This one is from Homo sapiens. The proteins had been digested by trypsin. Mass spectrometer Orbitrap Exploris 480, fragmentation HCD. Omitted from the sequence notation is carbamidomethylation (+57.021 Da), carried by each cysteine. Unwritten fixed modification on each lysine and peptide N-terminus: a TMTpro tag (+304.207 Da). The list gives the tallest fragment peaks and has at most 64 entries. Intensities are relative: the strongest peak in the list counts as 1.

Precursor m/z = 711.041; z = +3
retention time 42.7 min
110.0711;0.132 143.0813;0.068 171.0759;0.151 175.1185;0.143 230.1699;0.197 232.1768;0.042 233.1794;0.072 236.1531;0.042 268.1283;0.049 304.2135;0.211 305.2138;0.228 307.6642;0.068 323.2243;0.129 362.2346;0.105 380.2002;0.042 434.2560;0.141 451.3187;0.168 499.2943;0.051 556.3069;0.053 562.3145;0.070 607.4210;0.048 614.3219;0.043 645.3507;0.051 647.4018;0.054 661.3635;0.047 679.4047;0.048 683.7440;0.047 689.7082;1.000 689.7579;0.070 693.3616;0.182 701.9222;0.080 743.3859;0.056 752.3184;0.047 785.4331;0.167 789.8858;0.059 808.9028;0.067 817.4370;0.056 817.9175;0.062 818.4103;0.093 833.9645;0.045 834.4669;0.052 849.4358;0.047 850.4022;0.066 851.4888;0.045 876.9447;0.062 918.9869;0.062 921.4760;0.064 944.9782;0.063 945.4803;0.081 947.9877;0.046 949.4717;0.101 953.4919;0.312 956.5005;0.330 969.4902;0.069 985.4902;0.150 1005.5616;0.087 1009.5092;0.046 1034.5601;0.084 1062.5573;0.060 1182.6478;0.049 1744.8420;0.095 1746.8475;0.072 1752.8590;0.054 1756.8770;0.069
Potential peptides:
1) EQQCVIM(ox)AEN(deam)RK, 0.98
Modifications: oxidation on M7 and deamidation on N10 | Chemical formula: C76[13C]14H153N21[15N]4O29S2 | Monoisotopic mass: 2130.1059 Da | Explained intensity: 39% | Cleavages seen: 8 of 11 | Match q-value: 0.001 | Residues the ladder does not order: Q3-C4, M7-A8, E9-N10
Peak identities:
* 304.2135 = y2²⁺
* 305.2138 = intact tag
* 434.2560 = b1
* 451.3187 = y1
* 562.3145 = b2
* 607.4210 = y2
* 689.7082 = p-CH4SO³⁺
* 817.4370 = y11-CH4SO²⁺
* 834.4669 = y4-NH3
* 849.4358 = y11²⁺
* 850.4022 = b4
* 851.4888 = y4
* 921.4760 = a5
* 949.4717 = b5
* 1005.5616 = y6-CH4SO
* 1034.5601 = a6
* 1062.5573 = b6
* 1182.6478 = y7